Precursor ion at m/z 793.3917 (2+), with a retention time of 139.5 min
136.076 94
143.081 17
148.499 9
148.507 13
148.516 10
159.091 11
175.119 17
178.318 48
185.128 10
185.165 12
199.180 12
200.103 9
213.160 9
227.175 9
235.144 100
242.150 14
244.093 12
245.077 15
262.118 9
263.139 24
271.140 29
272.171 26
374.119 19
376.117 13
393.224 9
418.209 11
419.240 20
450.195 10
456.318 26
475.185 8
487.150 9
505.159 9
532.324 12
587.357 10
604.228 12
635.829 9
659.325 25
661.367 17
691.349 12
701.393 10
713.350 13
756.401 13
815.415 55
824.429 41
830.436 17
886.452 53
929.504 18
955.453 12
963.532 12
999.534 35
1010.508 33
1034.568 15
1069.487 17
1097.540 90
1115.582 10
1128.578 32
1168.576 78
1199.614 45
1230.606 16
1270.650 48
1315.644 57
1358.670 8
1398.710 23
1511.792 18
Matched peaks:
mz,ion
175.12,y1 +R
272.17,y2 +P
419.24,y3 +F
532.32,y4 +L
661.37,y5 +E
824.43,y6 +Y
1010.51,y7 +W
1097.54,y8 +S
1168.58,y9 +A
1315.64,y10 +F
143.08,b2 +AA
271.14,b3 +Q
418.21,b4 +F
713.35,y11-H2O++
136.08,immonium Y
159.09,immonium W
Possible identities:
#1 AAQFASWYELFPR (0.99)
Mods: none | Theoretical neutral mass: 1584.7725 Da | Error: -2.3 ppm | Share of listed intensity explained: 38% | Observed mass: 1584.769 Da | Specificity: one end was not made by the enzyme

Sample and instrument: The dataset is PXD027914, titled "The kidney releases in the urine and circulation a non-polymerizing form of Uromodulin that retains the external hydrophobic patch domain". Sample conditions: organism: Homo sapiens; method: Orbitrap Fusion Lumos, trypsin digest, EThcD. Peptides were generated by digestion with trypsin. Fragmentation technique: HCD.